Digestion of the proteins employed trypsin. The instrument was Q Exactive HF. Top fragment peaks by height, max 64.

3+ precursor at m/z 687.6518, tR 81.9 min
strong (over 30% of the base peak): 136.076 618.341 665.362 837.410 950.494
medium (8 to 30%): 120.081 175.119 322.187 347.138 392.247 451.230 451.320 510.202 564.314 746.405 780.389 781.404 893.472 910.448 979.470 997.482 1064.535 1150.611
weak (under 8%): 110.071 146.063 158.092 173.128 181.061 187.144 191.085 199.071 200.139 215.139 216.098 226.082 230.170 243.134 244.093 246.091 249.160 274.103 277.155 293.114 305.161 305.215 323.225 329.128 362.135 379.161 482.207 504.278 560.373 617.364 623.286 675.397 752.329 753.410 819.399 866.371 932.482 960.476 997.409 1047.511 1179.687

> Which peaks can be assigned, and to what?
175.119 [y1] | 322.187 [y2] | 451.230 [y3] | 564.314 [y4] | 665.362 [y5] | 780.389 [y6] | 837.410 [y7] | 950.494 [y8] | 1064.535 [y9] | 347.138 [b3] | 510.202 [b4] | 623.286 [b5] | 752.329 [b6] | 866.371 [b7] | 997.409 [b8] | 158.092 [y1-NH3] | 305.161 [y2-NH3] | 819.399 [y7-H2O] | 932.482 [y8-H2O] | 1047.511 [y9-NH3] | 329.128 [b3-H2O] | 191.085 [a2] | 482.207 [a4] | 187.144 [int TI-CO] | 215.139 [int TI] | 216.098 [int SQ] | 226.082 [int EN-H2O] | 243.134 [int LE] | 244.093 [int EN] | 246.091 [int NM] | 249.160 [int YL-CO] | 274.103 [int GDT] | 277.155 [int YL] | 379.161 [int SQY] | 120.081 [imm F] | 136.076 [imm Y]

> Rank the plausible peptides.
#1 MSQYLENMNIGDTIEFR [99%]

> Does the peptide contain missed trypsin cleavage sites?
Count: 0.

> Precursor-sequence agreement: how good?
The expected m/z is 687.6520, making the error -0.4 ppm.

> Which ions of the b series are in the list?
b3, b4, b5, b6, b7 and b8.

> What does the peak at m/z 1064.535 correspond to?
That's y9 at m/z 1064.535, in other words the last 9 residues (NIGDTIEFR), charge 1+.